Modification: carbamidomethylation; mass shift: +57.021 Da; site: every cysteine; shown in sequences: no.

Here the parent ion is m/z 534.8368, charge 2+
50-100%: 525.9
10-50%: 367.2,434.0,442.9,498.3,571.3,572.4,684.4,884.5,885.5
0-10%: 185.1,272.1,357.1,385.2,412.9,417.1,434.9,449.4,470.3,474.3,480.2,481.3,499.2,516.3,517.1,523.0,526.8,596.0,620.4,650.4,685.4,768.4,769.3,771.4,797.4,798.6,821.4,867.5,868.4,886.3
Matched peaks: 185.1 is b2 | 272.1 is b3 | 367.2 is b4-H2O | 385.2 is b4 | 434.0 is y8-H2O^2 | 442.9 is y8^2 | 470.3 is a5 | 474.3 is y4 | 498.3 is b5 | 525.9 is p-H2O^2 | 571.3 is y5 | 572.4 is y5 13C | 684.4 is y6 | 685.4 is y6 13C | 797.4 is y7 | 798.6 is y7 13C | 867.5 is y8-NH3 | 884.5 is y8 | 885.5 is y8 13C
Candidate: ALSLLPDVIK (0.99)
Mods: none
Formula: C50H89N11O14
Backbone bonds with an ion: 5 of 9
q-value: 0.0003
Source protein: Damage-control phosphatase ARMT1-like metal-binding domain-containing protein (KP509_35G063300, A0A8T2QG59)
Species: Ceratopteris richardii
Observed mass: 1067.659 Da

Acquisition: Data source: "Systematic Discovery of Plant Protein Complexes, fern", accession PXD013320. Organism: Ceratopteris richardii. The sample: run type: fraction series; material: frond extract; extract: native extract, size exclusion chromatography. Digestion of the proteins employed trypsin. Tandem mass spectra were obtained on Orbitrap Fusion. The fragment scans are low resolution (about ±0.5 m/z).